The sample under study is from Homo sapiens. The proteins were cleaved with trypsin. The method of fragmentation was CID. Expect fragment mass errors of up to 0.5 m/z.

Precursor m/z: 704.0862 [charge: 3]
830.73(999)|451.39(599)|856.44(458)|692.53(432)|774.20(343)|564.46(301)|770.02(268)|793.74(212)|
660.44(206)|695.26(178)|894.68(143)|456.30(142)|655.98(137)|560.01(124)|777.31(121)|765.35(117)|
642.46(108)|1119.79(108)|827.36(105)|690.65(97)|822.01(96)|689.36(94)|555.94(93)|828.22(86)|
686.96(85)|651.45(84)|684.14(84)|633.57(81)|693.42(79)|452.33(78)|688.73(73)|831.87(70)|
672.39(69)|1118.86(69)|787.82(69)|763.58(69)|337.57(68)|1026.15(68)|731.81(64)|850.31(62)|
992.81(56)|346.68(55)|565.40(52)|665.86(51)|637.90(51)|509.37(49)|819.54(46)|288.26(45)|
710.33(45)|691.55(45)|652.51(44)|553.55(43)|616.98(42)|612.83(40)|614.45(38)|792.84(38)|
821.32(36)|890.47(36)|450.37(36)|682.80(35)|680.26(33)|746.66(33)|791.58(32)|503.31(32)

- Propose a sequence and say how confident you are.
  DALRPPLQNINSVQLK(tmtpro)
P(correct): 0.99

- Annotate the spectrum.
  451.39 y1 | 564.46 y2 | 692.53 y3 | 791.58 y4 | 992.81 y6 | 642.46 y14+++ | 456.30 b4 | 763.58 b7 | 503.31 b9++ | 1118.86 b10 | 560.01 b10++ | 616.98 b11++ | 660.44 b12++ | 774.20 b14++ | 830.73 b15++ | 651.45 b12-H2O++ | 452.33 y1 isotope | 565.40 y2 isotope | 693.42 y3 isotope

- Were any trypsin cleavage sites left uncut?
  No missed sites.

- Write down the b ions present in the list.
  b4, b7, b9, b10, b11, b12, b14 and b15.

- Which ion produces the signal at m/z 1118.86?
  For m/z 1118.86, the assignment is b10: the first 10 residues (DALRPPLQNI), charge 1+.